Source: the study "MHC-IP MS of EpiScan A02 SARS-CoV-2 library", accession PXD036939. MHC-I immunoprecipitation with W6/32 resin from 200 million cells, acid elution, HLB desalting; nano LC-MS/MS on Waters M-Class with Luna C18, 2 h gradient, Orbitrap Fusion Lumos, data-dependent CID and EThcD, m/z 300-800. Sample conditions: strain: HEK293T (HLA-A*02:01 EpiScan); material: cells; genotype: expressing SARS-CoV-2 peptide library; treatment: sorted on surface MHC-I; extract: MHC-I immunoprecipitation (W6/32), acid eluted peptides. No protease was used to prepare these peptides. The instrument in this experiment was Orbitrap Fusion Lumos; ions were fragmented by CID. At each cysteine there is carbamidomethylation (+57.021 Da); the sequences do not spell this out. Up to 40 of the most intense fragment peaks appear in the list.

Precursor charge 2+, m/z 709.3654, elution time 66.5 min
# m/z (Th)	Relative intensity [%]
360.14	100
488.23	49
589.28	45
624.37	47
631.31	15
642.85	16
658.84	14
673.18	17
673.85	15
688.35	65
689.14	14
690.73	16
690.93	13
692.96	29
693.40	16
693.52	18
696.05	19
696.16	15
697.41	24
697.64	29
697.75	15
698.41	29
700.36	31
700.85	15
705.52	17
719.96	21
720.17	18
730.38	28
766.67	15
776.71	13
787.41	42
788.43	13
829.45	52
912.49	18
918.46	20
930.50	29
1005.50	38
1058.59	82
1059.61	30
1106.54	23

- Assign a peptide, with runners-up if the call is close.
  {"TPLTSMVVTKPED": "99%"}

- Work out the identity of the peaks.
  360.14: y3
488.23: y4
589.28: y5
631.31: b6
642.85: b12(2+)
658.84: y12(2+)
688.35: y6
700.36: p-H2O(2+)
700.85: p-NH3(2+)
730.38: b7
787.41: y7
829.45: b8
912.49: b9-H2O
918.46: y8
930.50: b9
1005.50: y9
1058.59: b10
1106.54: y10